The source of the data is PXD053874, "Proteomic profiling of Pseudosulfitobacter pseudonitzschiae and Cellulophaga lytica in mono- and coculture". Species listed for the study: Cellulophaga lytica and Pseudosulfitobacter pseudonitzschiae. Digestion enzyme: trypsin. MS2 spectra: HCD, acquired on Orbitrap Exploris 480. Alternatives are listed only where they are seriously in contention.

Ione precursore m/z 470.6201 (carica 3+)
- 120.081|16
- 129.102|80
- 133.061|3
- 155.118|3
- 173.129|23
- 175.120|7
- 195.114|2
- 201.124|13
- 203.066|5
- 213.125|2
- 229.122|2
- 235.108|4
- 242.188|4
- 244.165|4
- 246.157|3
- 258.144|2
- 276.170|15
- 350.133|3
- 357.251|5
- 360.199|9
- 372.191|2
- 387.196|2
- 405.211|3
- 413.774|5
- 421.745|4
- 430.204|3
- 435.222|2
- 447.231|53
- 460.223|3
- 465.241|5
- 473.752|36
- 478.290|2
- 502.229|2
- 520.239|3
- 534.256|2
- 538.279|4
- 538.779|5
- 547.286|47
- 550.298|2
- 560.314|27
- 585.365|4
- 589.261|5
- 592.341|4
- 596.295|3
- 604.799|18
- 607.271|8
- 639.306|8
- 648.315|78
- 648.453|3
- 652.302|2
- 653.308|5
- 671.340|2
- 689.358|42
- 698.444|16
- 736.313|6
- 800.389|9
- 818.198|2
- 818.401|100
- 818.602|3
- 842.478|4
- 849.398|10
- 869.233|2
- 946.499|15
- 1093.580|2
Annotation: 175.120 y1+, 246.157 y2+, 421.745 y8++, 478.290 y9++, 592.341 y11++, 842.478 y8+
Peptide call: ILVELPGAKDKAR [90%]
Modified residues: none | Calculated mass: 1408.8402 Da | Mass error: -1.2 ppm | Matched intensity: 3% | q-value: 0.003 | Protein: Multifunctional fusion protein (secD, F0RGC4)
Another precursor seems to contribute: LSDFKEEISNAR/3 at m/z 470.24, with 201.124 b2+, 360.199 y3+, 447.231 y4+, 560.314 y5+, 689.358 y6+, 818.401 y7+, 849.398 b7+, 946.499 y8+